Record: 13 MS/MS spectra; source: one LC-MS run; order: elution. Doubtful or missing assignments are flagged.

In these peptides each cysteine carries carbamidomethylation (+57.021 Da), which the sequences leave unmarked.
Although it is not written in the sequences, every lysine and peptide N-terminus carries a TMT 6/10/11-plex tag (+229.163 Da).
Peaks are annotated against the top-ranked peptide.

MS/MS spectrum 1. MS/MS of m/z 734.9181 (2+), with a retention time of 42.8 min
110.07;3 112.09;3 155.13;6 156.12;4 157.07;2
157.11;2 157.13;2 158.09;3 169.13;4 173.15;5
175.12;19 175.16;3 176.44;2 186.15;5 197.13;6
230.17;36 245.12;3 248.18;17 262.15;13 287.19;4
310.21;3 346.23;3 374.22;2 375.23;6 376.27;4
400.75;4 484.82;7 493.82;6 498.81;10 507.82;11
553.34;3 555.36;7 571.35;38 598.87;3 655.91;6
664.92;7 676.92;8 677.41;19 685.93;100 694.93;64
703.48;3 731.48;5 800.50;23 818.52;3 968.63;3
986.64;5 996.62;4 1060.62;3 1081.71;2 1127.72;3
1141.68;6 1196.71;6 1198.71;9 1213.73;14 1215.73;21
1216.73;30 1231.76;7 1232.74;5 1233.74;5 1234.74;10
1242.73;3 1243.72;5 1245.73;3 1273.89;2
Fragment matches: 175.12 -> y1, 262.15 -> y2, 375.23 -> y3, 571.35 -> y5, 287.19 -> b1, 374.22 -> b2, 731.48 -> b3, 157.11 -> y1-H2O, 158.09 -> y1-NH3, 245.12 -> y2-NH3, 553.34 -> y5-H2O, 800.50 -> b4-H3PO4, 400.75 -> b4-H3PO4^2+, 996.62 -> b6-H3PO4, 498.81 -> b6-H3PO4^2+, 555.36 -> b7-H3PO4^2+, 598.87 -> b8-H3PO4^2+, 346.23 -> a2, 703.48 -> a3, 685.93 -> prec-H3PO4^2+, 169.13 -> internal-PV-CO, 197.13 -> internal-PV, 310.21 -> internal-PVI, 112.09 -> immonium R-NH3, 230.17 -> cleaved tag
Candidate peptides:
  GSKS(ph)PVISR 99%
Modifications: phosphorylation on S4
Monoisotopic mass: 1467.8216 Da
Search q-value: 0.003
Protein: Protein enabled homolog (ENAH, Q8N8S7)
Taxon: Homo sapiens
Measured neutral mass: 1467.822 Da

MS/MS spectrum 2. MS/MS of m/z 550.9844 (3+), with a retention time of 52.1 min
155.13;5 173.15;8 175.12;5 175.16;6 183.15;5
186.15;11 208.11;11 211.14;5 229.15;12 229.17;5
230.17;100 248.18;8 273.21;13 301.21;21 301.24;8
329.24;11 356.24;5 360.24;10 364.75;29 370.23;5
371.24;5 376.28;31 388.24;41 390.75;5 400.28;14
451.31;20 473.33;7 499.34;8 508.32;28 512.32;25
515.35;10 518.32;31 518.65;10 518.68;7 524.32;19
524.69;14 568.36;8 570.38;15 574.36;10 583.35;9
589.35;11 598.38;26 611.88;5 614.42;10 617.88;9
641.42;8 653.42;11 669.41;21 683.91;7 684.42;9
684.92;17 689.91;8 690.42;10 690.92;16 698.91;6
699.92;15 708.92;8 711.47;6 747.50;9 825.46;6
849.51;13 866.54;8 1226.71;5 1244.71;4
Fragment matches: 376.28 -> y1, 364.75 -> y4^2+, 301.21 -> b1, 388.24 -> b2, 598.38 -> b4, 669.41 -> b5, 515.35 -> y2-NH3, 614.42 -> y3-NH3, 711.47 -> y4-NH3, 356.24 -> y4-NH3^2+, 370.23 -> b2-H2O, 825.46 -> b7-H3PO4, 589.35 -> b10-H3PO4^2+, 273.21 -> a1, 360.24 -> a2, 570.38 -> a4, 641.42 -> a5, 518.32 -> prec-H3PO4^3+, 230.17 -> cleaved tag
Candidate peptides:
  ASPLASS(ph)PVRK 85%
  ASPLAS(ph)SPVRK 15%
Modifications: phosphorylation on S7
Monoisotopic mass: 1649.9272 Da
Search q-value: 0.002
Measured neutral mass: 1649.931 Da

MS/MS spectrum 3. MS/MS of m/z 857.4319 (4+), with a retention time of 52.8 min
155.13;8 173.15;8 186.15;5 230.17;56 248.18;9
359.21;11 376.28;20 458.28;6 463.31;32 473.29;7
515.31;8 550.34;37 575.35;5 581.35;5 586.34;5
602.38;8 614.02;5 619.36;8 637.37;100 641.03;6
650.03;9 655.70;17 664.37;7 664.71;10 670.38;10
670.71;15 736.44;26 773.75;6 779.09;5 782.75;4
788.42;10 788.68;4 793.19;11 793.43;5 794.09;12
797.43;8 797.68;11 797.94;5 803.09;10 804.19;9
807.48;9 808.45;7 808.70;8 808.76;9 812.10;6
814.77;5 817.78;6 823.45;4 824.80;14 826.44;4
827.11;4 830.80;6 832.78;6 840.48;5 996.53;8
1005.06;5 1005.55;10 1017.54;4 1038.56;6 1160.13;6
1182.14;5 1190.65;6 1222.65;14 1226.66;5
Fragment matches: 376.28 -> y1, 463.31 -> y2, 550.34 -> y3, 637.37 -> y4, 736.44 -> y5, 807.48 -> y6, 1038.56 -> y9, 1222.65 -> y11, 359.21 -> b1, 515.31 -> b2, 619.36 -> y4-H2O, 230.17 -> cleaved tag
Candidate peptides:
  ERPVQS(ph)LKTSRDTS(ph)PSSGSAVSSSK picked at isotope +1 15%
  ERPVQSLKTS(ph)RDTS(ph)PSSGSAVSSSK picked at isotope +1 15%
  ERPVQSLKT(ph)SRDTS(ph)PSSGSAVSSSK picked at isotope +1 10%
  ERPVQSLKTSRDT(ph)S(ph)PSSGSAVSSSK picked at isotope +1 10%
Measured neutral mass: 3425.698 Da (M+1 peak)

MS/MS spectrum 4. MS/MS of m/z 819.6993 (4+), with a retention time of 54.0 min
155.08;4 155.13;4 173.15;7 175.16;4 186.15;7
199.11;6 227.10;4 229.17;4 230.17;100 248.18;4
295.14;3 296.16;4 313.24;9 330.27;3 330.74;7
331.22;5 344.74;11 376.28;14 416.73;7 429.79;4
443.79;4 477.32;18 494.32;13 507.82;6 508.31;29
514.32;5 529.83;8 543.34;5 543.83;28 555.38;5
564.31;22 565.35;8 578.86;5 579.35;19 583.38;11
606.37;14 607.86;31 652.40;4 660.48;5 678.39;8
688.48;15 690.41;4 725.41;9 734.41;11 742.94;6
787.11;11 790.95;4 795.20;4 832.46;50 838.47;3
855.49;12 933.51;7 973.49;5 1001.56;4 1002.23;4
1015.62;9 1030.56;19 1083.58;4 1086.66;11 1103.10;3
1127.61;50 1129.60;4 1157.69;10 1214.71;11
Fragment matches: 376.28 -> y1, 477.32 -> y2, 606.37 -> y3, 832.46 -> y5, 416.73 -> y5^2+, 933.51 -> y6, 1030.56 -> y7, 1127.61 -> y8, 564.31 -> y8^2+, 742.94 -> y9^2+, 855.49 -> y11^2+, 331.22 -> b1, 688.48 -> b2, 344.74 -> b2^2+, 443.79 -> b4^2+, 1015.62 -> b5, 508.31 -> b5^2+, 1086.66 -> b6, 543.83 -> b6^2+, 1157.69 -> b7, 579.35 -> b7^2+, 1214.71 -> b8, 607.86 -> b8^2+, 734.41 -> b11-H3PO4^2+, 660.48 -> a2, 155.08 -> internal-GP, 199.11 -> internal-PT, 227.10 -> internal-PE, 296.16 -> internal-PPT, 583.38 -> internal-PQK, 230.17 -> cleaved tag
Candidate peptides:
  TKPTQ(deam)AAGPS(ph)SPQKPPTPEETK picked at isotope +1 90%
Modifications: deamidation on Q5 and phosphorylation on S10
Monoisotopic mass: 3273.7669 Da
Protein: DNA repair protein XRCC1 (XRCC1, P18887)
Taxon: Homo sapiens
Measured neutral mass: 3274.768 Da (M+1 peak)

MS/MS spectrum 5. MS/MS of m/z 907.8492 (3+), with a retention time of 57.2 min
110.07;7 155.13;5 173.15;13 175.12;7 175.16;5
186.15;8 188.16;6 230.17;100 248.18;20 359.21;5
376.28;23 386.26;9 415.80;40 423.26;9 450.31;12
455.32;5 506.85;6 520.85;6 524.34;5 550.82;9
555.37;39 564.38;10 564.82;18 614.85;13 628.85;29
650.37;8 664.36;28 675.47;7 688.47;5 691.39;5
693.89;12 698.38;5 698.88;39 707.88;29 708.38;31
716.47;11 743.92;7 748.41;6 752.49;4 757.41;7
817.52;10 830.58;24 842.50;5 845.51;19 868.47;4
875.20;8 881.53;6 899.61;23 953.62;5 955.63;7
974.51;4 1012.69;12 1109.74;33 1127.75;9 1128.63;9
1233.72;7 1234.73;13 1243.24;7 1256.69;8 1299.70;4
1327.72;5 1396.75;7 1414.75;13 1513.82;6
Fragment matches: 376.28 -> y1, 830.58 -> y3, 415.80 -> y3^2+, 359.21 -> b1, 716.47 -> b2, 845.51 -> b3, 423.26 -> b3^2+, 1128.63 -> b6, 564.82 -> b6^2+, 1256.69 -> b7, 628.85 -> b7^2+, 1327.72 -> b8, 664.36 -> b8^2+, 1414.75 -> b9, 707.88 -> b9^2+, 1513.82 -> b10, 757.41 -> b10^2+, 899.61 -> y4-H3PO4, 450.31 -> y4-H3PO4^2+, 1012.69 -> y5-H3PO4, 506.85 -> y5-H3PO4^2+, 1109.74 -> y6-H3PO4, 555.37 -> y6-H3PO4^2+, 1396.75 -> b9-H2O, 698.88 -> b9-H2O^2+, 748.41 -> b10-H2O^2+, 688.47 -> a2, 817.52 -> a3, 455.32 -> internal-PK, 230.17 -> cleaved tag, 708.38 -> b9^2+ isotope
Candidate peptides:
  EKEPGEQASVPLS(ph)PKK picked at isotope +1 99%
Modifications: phosphorylation on S13
Monoisotopic mass: 2719.5333 Da
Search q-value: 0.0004
Protein: Huntingtin (HTT, P42858)
Taxon: Homo sapiens
Measured neutral mass: 2720.526 Da (M+1 peak)

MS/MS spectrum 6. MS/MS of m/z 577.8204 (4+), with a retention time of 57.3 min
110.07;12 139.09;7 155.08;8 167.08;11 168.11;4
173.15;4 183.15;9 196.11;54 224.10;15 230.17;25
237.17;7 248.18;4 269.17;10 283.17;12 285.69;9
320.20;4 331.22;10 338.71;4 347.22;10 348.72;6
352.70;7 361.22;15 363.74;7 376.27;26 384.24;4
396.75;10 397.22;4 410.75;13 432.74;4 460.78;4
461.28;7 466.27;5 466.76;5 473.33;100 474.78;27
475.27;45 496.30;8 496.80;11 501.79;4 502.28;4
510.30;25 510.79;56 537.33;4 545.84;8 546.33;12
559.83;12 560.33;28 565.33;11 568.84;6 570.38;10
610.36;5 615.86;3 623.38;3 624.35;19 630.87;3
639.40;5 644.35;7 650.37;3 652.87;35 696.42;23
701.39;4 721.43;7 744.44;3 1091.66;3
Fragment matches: 376.27 -> y1, 473.33 -> y2, 237.17 -> y2^2+, 570.38 -> y3, 285.69 -> y3^2+, 721.43 -> b4, 361.22 -> b4^2+, 410.75 -> b5^2+, 475.27 -> b6^2+, 510.79 -> b7^2+, 560.33 -> b8^2+, 624.35 -> b9^2+, 652.87 -> b10^2+, 701.39 -> b11^2+, 639.40 -> y4-H3PO4, 320.20 -> y4-H3PO4^2+, 696.42 -> y5-H3PO4, 348.72 -> y5-H3PO4^2+, 352.70 -> b4-NH3^2+, 466.27 -> b6-H2O^2+, 466.76 -> b6-NH3^2+, 501.79 -> b7-H2O^2+, 502.28 -> b7-NH3^2+, 644.35 -> b10-NH3^2+, 155.08 -> internal-GP, 110.07 -> immonium H, 230.17 -> cleaved tag
Candidate peptides:
  RTPHVQ(deam)AVQGPLGS(ph)PPK 70%
  RTPHVQAVQ(deam)GPLGS(ph)PPK 20%
Protein: Plectin (PLEC, Q15149)
Taxon: Homo sapiens
Measured neutral mass: 2307.252 Da

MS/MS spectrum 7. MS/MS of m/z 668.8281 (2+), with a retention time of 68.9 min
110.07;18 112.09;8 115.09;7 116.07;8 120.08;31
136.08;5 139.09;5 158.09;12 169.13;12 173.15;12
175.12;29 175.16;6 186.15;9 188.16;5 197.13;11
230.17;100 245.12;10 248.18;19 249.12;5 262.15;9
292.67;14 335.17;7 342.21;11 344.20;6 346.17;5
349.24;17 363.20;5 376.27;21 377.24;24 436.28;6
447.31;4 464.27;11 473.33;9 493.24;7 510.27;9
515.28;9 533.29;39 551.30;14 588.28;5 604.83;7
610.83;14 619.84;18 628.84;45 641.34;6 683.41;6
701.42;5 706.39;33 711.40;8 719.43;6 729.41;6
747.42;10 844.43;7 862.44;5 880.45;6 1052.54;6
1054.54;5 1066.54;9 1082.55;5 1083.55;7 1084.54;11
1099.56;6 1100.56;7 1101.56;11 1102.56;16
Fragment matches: 175.12 -> y1, 262.15 -> y2, 363.20 -> y3, 510.27 -> y4, 706.39 -> y6, 377.24 -> b1, 464.27 -> b2, 158.09 -> y1-NH3, 245.12 -> y2-NH3, 346.17 -> y3-NH3, 493.24 -> y4-NH3, 862.44 -> y8-H3PO4, 533.29 -> b3-H3PO4, 729.41 -> b5-H3PO4, 349.24 -> a1, 436.28 -> a2, 619.84 -> prec-H3PO4^2+, 344.20 -> internal-PVF, 112.09 -> immonium R-NH3, 120.08 -> immonium F, 230.17 -> cleaved tag
Candidate peptides:
  FSS(ph)PVFTSR 99%
Modifications: phosphorylation on S3
Monoisotopic mass: 1335.6427 Da
Protein: Keratin, type II cytoskeletal 7 (KRT7, P08729)
Taxon: Homo sapiens
Measured neutral mass: 1335.642 Da

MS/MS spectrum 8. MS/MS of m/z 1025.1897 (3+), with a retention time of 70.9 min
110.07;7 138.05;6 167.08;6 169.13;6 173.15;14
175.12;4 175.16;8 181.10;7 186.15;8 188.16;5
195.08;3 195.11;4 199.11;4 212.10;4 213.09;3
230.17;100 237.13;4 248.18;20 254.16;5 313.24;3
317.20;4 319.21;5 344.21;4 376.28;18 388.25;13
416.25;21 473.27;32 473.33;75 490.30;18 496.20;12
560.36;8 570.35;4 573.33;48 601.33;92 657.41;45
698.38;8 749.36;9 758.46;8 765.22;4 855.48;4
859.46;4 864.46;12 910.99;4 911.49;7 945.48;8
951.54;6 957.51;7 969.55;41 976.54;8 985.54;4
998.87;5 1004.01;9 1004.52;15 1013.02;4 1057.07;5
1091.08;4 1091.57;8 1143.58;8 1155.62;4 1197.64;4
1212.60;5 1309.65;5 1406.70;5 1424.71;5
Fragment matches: 376.28 -> y1, 473.33 -> y2, 560.36 -> y3, 657.41 -> y4, 758.46 -> y5, 969.55 -> y7, 1155.62 -> y9, 859.46 -> y14^2+, 957.51 -> y16^2+, 416.25 -> b1, 473.27 -> b2, 601.33 -> b3, 698.38 -> b4, 855.48 -> y6-NH3, 951.54 -> y7-H2O, 1091.08 -> y19-H3PO4^2+, 864.46 -> b6-H3PO4, 910.99 -> b15-H3PO4^2+, 1004.01 -> b17-H3PO4^2+, 388.25 -> a1, 573.33 -> a3, 181.10 -> internal-PT-H2O, 195.11 -> internal-PP, 199.11 -> internal-PT, 212.10 -> internal-PN, 213.09 -> internal-PD, 254.16 -> internal-PR, 496.20 -> internal-PPDAD, 230.17 -> cleaved tag, 911.49 -> b15-H3PO4^2+ isotope, 1004.52 -> b17-H3PO4^2+ isotope, 1091.57 -> y19-H3PO4^2+ isotope
Candidate peptides:
  WGQPPS(ph)PTPVPRPPDADPNTPSPK 75%
  WGQPPSPT(ph)PVPRPPDADPNTPSPK 25%
Protein: Chromodomain-helicase-DNA-binding protein 4 (CHD4, Q14839)
Taxon: Homo sapiens
Measured neutral mass: 3072.547 Da

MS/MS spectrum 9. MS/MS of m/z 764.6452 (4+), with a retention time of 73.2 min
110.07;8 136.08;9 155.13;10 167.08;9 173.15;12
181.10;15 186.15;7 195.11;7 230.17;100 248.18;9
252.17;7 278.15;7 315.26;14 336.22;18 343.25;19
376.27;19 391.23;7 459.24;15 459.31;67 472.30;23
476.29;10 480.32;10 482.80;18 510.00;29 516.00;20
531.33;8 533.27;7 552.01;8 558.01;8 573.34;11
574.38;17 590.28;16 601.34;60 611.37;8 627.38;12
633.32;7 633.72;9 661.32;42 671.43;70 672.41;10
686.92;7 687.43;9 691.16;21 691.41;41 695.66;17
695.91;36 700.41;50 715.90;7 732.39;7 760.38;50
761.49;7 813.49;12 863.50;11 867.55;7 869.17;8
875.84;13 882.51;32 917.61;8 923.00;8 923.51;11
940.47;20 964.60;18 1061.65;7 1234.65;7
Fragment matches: 376.27 -> y1, 917.61 -> y4, 459.31 -> y4^2+, 343.25 -> b1, 472.30 -> b2, 601.34 -> b3, 700.41 -> b4, 813.49 -> b5, 882.51 -> b6-H3PO4, 315.26 -> a1, 573.34 -> a3, 672.41 -> a4, 760.38 -> prec-NH3^4+, 230.17 -> cleaved tag
Candidate peptides:
  IEEVLS(ph)PEGS(ph)PSKS(ph)PSKK 55%
  IEEVLS(ph)PEGSPS(ph)KS(ph)PSKK 15%
  IEEVLS(ph)PEGS(ph)PS(ph)KSPSKK 10%
Protein: Gamma-adducin (ADD3, Q9UEY8)
Taxon: Homo sapiens
Measured neutral mass: 3054.552 Da

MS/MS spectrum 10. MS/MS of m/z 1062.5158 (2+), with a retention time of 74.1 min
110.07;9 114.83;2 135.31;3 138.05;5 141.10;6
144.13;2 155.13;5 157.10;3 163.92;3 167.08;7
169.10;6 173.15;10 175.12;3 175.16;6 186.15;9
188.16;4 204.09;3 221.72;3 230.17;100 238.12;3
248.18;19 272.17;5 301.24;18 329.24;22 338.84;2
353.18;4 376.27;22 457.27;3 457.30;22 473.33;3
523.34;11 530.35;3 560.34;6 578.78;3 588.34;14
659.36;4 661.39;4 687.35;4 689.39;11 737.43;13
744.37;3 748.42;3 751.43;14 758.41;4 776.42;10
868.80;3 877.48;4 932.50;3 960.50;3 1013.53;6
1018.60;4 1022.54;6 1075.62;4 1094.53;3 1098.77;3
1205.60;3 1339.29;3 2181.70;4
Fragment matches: 376.27 -> y1, 523.34 -> y2, 751.43 -> y4, 329.24 -> b1, 457.30 -> b2, 588.34 -> b3, 689.39 -> b4, 776.42 -> b5, 960.50 -> b7, 1205.60 -> b10, 877.48 -> y6-H3PO4, 758.41 -> b5-H2O, 301.24 -> a1, 560.34 -> a3, 661.39 -> a4, 748.42 -> a5, 932.50 -> a7, 230.17 -> cleaved tag
Candidate peptides:
  VQMTSPSSTGS(ph)PMFK picked at isotope +1 98%
Modifications: phosphorylation on S11
Monoisotopic mass: 2122.0246 Da
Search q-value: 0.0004
Protein: Nuclear pore complex protein Nup153 (NUP153, P49790)
Taxon: Homo sapiens
Measured neutral mass: 2123.017 Da (M+1 peak)

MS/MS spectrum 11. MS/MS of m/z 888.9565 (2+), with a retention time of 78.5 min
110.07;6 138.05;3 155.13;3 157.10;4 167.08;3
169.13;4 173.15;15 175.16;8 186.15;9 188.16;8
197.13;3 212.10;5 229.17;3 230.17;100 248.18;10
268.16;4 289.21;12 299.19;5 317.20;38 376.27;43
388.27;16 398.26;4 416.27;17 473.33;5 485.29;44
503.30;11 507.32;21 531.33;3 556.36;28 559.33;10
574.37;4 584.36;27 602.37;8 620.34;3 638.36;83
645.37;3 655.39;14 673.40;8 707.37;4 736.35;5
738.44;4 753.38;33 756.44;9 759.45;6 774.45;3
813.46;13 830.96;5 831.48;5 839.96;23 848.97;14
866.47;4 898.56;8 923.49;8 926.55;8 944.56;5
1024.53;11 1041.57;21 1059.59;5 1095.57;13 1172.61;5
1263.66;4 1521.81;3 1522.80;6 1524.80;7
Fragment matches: 376.27 -> y1, 507.32 -> y2, 638.36 -> y3, 753.38 -> y4, 866.47 -> y5, 923.49 -> y6, 317.20 -> b1, 416.27 -> b2, 503.30 -> b3, 602.37 -> b4, 673.40 -> b5, 1024.53 -> b8, 620.34 -> y3-H2O, 736.35 -> y4-NH3, 1263.66 -> y10-H3PO4, 398.26 -> b2-H2O, 485.29 -> b3-H2O, 584.36 -> b4-H2O, 655.39 -> b5-H2O, 756.44 -> b6-H3PO4, 813.46 -> b7-H3PO4, 926.55 -> b8-H3PO4, 1041.57 -> b9-H3PO4, 1172.61 -> b10-H3PO4, 289.21 -> a1, 388.27 -> a2, 574.37 -> a4, 839.96 -> prec-H3PO4^2+, 230.17 -> cleaved tag
Candidate peptides:
  SVSVAT(ph)GLN(deam)MMK 90%
Modifications: phosphorylation on T6 and deamidation on N9
Monoisotopic mass: 1775.8968 Da
Protein: BAR/IMD domain-containing adapter protein 2-like 1 (BAIAP2L1, Q9UHR4)
Taxon: Homo sapiens
Measured neutral mass: 1775.898 Da

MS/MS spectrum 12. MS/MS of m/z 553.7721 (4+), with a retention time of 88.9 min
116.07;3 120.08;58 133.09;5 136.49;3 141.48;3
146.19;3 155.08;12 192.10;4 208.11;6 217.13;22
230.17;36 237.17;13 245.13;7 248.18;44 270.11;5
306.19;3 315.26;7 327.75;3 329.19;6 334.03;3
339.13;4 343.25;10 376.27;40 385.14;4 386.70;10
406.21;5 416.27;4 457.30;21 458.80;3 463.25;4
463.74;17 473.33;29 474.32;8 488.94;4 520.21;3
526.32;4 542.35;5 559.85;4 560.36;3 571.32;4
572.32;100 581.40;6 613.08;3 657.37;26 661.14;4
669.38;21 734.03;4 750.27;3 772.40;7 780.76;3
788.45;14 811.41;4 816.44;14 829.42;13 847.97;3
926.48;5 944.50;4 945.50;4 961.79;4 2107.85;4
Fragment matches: 376.27 -> y1, 473.33 -> y2, 237.17 -> y2^2+, 343.25 -> b1, 457.30 -> b2, 572.32 -> b3, 669.38 -> b4, 816.44 -> b5, 944.50 -> b6, 542.35 -> y3-H3PO4, 657.37 -> y4-H3PO4, 329.19 -> y4-H3PO4^2+, 772.40 -> y5-H3PO4, 386.70 -> y5-H3PO4^2+, 829.42 -> y6-H3PO4, 463.74 -> y7-H3PO4^2+, 315.26 -> a1, 788.45 -> a5, 155.08 -> internal-PG, 217.13 -> internal-PF-CO, 245.13 -> internal-PF, 270.11 -> internal-PGN(deam), 385.14 -> internal-PGN(deam)D, 120.08 -> immonium F, 230.17 -> cleaved tag
Candidate peptides:
  LNDPFQPFPGN(deam)DS(ph)PK 90%
Modifications: deamidation on N11 and phosphorylation on S13
Monoisotopic mass: 2211.0655 Da
Protein: Epidermal growth factor receptor substrate 15 (EPS15, P42566)
Taxon: Homo sapiens
Measured neutral mass: 2211.059 Da

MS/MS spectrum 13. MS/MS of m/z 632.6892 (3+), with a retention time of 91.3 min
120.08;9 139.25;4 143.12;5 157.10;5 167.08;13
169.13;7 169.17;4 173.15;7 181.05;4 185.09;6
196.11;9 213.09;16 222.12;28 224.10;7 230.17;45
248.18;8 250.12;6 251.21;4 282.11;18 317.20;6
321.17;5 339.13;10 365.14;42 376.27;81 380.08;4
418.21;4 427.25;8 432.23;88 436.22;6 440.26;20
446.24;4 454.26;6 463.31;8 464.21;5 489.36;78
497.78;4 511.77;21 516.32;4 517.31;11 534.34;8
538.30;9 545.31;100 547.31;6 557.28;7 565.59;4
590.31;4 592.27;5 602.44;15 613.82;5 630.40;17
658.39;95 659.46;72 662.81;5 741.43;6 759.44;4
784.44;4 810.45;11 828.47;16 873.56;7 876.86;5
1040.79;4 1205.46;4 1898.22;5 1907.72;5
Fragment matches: 376.27 -> y1, 489.36 -> y2, 602.44 -> y3, 659.46 -> y4, 873.56 -> y6, 317.20 -> b1, 432.23 -> b2, 545.31 -> b3, 658.39 -> b4, 759.44 -> b5, 741.43 -> b5-H2O, 828.47 -> b6-H3PO4, 517.31 -> a3, 630.40 -> a4, 157.10 -> internal-VG, 185.09 -> internal-PD-CO, 213.09 -> internal-PD, 380.08 -> internal-S(ph)PD, 230.17 -> cleaved tag
Candidate peptides:
  SDLLTS(ph)PDVGLLK 90%
  SDLLT(ph)SPDVGLLK 5%
Modifications: phosphorylation on S6
Monoisotopic mass: 1895.0422 Da
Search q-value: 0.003
Protein: Transcription factor Jun (JUN, P05412)
Taxon: Homo sapiens
Measured neutral mass: 1895.046 Da

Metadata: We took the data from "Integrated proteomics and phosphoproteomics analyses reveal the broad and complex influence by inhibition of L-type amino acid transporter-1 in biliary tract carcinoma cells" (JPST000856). The sample under study is from Homo sapiens. Experimental condition: strain: HuCCT1; material: biliary tract cancer cells; extract: IMAC phosphopeptide enrichment. The enzyme used for digestion was trypsin. Note that the instrument was Q Exactive.